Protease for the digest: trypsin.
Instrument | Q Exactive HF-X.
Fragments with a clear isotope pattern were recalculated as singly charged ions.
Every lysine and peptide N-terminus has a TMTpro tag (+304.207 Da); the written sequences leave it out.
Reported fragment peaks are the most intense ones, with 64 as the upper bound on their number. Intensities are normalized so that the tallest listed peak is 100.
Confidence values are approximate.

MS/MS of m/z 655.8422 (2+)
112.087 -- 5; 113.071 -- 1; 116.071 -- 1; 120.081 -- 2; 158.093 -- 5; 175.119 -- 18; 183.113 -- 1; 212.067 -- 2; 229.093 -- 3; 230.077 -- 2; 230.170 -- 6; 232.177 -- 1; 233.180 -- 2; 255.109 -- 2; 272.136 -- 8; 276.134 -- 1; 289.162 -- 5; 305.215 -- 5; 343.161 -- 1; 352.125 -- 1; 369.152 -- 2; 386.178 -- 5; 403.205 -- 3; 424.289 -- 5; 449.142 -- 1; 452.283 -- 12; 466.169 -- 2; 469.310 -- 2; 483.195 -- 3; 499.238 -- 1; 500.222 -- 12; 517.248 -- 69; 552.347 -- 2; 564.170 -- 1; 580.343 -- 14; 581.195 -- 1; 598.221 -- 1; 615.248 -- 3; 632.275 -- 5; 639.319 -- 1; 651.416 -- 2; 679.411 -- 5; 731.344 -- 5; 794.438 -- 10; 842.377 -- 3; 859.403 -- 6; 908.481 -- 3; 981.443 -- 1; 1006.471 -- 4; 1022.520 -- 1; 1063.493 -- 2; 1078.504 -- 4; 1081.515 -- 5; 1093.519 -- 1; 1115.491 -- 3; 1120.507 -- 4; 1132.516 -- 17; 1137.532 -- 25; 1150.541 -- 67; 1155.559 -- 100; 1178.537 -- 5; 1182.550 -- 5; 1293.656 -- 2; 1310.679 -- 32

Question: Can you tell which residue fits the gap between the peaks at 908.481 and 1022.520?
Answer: A gap of 114.039 fits asparagine (N), residue mass 114.043.

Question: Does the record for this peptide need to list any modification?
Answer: Nope.

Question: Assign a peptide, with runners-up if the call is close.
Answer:
1. FQVDNNNR (0.99)

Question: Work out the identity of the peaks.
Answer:
m/z 175.119: y1
m/z 289.162: y2
m/z 403.205: y3
m/z 517.248: y4
m/z 632.275: y5
m/z 731.344: y6
m/z 859.403: y7
m/z 452.283: b1
m/z 580.343: b2
m/z 679.411: b3
m/z 794.438: b4
m/z 908.481: b5
m/z 1022.520: b6
m/z 158.093: y1-NH3
m/z 272.136: y2-NH3
m/z 386.178: y3-NH3
m/z 499.238: y4-H2O
m/z 500.222: y4-NH3
m/z 615.248: y5-NH3
m/z 842.377: y7-NH3
m/z 424.289: a1
m/z 552.347: a2
m/z 651.416: a3
m/z 1310.679: p
m/z 343.161: int QVD
m/z 112.087: immonium R-NH3
m/z 120.081: immonium F
m/z 305.215: cleaved tag

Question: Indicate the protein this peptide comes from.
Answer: Alpha-2-macroglobulin (A2M, P01023), residues 1290 to 1297.

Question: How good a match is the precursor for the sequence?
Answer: The calculated m/z equals 655.8423; accordingly, the error equals -0.1 ppm.

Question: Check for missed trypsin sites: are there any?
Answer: There are none.

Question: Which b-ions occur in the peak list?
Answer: b1, b2, b3, b4, b5 and b6.